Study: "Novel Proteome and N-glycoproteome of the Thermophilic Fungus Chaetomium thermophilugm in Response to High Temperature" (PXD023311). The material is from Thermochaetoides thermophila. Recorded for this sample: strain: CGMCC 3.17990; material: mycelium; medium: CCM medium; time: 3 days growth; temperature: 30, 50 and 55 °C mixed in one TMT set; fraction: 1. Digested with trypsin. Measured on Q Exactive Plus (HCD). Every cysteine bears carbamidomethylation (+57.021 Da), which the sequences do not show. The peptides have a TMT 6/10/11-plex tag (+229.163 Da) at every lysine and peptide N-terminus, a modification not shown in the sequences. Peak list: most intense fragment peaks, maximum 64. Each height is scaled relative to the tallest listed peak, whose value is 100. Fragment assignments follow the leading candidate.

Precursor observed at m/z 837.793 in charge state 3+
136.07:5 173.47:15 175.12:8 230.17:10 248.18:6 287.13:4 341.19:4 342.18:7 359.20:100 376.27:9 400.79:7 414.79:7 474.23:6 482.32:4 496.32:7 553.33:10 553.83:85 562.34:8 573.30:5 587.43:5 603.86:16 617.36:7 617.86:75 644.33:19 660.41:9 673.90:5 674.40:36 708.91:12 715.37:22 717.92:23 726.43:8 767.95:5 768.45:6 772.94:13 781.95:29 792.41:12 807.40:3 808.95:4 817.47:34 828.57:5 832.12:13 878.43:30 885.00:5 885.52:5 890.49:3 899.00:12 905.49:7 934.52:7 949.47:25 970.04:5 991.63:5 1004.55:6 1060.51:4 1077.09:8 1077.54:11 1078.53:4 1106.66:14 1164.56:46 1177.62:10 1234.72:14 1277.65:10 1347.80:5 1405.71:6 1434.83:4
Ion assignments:
175.12	y1 +R
359.20	y3 +PS
474.23	y4 +D
573.30	y5 +V
644.33	y6 +A
715.37	y7 +A
878.43	y8 +Y
949.47	y9 +A
1164.56	y11 +SQ
1277.65	y12 +I
1405.71	y13 +Q
587.43	b1 +K
828.57	b4 +AGL
414.79	b4(2+)
991.63	b5 +Y
496.32	b5(2+)
1106.66	b6 +D
553.83	b6(2+)
1234.72	b7 +Q
617.86	b7(2+)
1347.80	b8 +I
674.40	b8(2+)
1434.83	b9 +S
717.92	b9(2+)
781.95	b10(2+) +Q
817.47	b11(2+) +A
899.00	b12(2+) +Y
934.52	b13(2+) +A
970.04	b14(2+) +A
1077.09	b16(2+) +VD
341.19	y3-H2O
342.18	y3-NH3
708.91	b9-H2O(2+)
772.94	b10-H2O(2+)
808.95	b11-NH3(2+)
890.49	b12-NH3(2+)
832.12	p-NH3(3+)
287.13	internal SQA
136.07	immonium Y
230.17	cleaved tag
Best match: KAGLYDQISQAYAAVDPSR
ID confidence: confident, 99%
Competing matches: -
Mods: only the fixed ones; Monoisotopic mass: 2510.3535 Da; Share of listed intensity explained: 80%; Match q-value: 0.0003; Organism: Chaetomium thermophilum; Stretches of unproven order: A2-L4, P17-S18